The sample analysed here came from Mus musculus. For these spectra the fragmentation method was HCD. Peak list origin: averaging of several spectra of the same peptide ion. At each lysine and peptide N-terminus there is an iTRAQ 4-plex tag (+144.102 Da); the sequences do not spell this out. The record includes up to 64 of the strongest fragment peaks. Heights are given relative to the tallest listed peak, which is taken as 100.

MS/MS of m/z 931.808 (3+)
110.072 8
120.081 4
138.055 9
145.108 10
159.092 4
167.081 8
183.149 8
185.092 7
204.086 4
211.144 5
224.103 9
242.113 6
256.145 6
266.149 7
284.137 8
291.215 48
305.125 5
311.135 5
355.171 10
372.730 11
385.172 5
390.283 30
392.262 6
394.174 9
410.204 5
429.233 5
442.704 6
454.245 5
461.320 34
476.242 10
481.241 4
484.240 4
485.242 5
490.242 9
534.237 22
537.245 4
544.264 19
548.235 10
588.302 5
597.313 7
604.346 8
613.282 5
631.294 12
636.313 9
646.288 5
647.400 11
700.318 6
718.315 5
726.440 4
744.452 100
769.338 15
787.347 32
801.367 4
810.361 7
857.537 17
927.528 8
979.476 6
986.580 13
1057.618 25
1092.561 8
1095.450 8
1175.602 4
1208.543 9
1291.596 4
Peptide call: FHDSSS(ph)PLLTSGPSVAELPWAVK
Reliability: 90%
Alternative assignments: FHDSS(ph)SPLLTSGPSVAELPWAVK - 5%
The fragments leave the site open.
Modified residues: phosphorylation on S6
Calculated mass: 2792.4030 Da
Intensity explained: 72%
Cleavages seen: 13 of 22
Protein match: Epidermal growth factor receptor substrate 15 (Eps15, P42567)
Organism: Mus musculus
Fragment annotation (first sequence):
744.452 → y5
291.215 → y1
461.320 → y3
787.347 → b6-H3PO4
390.283 → y2
1057.618 → y8
544.264 → b3
857.537 → y6
986.580 → y7
631.294 → b4
372.730 → y5++
647.400 → y4
548.235 → b8++
355.171 → internal PWA
145.108 → intact tag
224.103 → internal SGP-H2O
1208.543 → b9
394.174 → b6-H3PO4++
167.081 → internal PS-H2O
183.149 → internal PL-CO
110.072 → imm. H
284.137 → internal PW
810.361 → b14-H2O++
185.092 → internal PS
700.318 → b5-H2O
242.113 → internal SGP
256.145 → internal PW-CO
442.704 → b7-H3PO4++
429.233 → b2
613.282 → b4-H2O
454.245 → internal PWAV
211.144 → internal PL
120.081 → imm. F
484.240 → internal PSVAE
159.092 → imm. W